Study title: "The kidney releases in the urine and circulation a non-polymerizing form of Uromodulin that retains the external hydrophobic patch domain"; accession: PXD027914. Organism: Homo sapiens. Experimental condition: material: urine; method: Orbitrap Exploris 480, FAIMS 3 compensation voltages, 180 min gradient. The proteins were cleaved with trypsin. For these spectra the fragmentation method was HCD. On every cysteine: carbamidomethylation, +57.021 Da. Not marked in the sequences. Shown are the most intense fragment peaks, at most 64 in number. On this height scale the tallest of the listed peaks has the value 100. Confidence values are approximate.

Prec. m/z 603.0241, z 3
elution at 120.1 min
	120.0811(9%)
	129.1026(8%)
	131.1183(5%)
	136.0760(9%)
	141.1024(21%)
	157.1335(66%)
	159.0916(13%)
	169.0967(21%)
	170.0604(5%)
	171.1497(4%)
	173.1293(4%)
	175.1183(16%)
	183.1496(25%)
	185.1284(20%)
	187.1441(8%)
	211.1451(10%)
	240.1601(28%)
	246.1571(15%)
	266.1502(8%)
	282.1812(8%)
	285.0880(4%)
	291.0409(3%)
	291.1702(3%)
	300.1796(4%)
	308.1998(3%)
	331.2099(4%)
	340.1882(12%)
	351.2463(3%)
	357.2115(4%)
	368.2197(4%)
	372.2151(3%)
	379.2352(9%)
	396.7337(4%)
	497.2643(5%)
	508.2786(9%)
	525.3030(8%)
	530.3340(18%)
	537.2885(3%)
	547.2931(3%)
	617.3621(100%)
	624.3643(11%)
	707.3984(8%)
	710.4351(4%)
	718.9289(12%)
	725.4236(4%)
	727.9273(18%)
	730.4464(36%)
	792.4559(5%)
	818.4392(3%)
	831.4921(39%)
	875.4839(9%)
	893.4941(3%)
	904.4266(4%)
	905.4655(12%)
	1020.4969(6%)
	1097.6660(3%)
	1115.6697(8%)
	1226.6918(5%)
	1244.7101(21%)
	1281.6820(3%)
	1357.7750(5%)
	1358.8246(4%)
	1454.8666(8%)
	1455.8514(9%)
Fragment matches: {"1244.7101": "y(11)", "1357.7750": "y(12) +L", "1454.8666": "y(13) +P", "727.9273": "y(13)++", "169.0967": "b(2) +AP", "525.3030": "b(10)++", "617.3621": "b(12)++ +LA", "129.1026": "y(1)-H2O", "1226.6918": "y(11)-H2O", "718.9289": "y(13)-H2O++", "141.1024": "a(2)", "282.1812": "internal-PAL", "379.2352": "internal-PALP"}
Ranked matches:
1. APALPLLCRGLAVEAKK: strong, 90%
Modified residues: only the fixed ones | Formula: C81H143N23O21S | Calculated monoisotopic mass: 1806.0550 Da | Matched intensity: 33% | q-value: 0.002 | Source protein: Elongation factor Tu, mitochondrial (TUFM, P49411) | Neutral mass: 1806.050 Da | Stretches of unproven order: A1-P2, A3-L4, L7-G10, L11-A12, V13-K17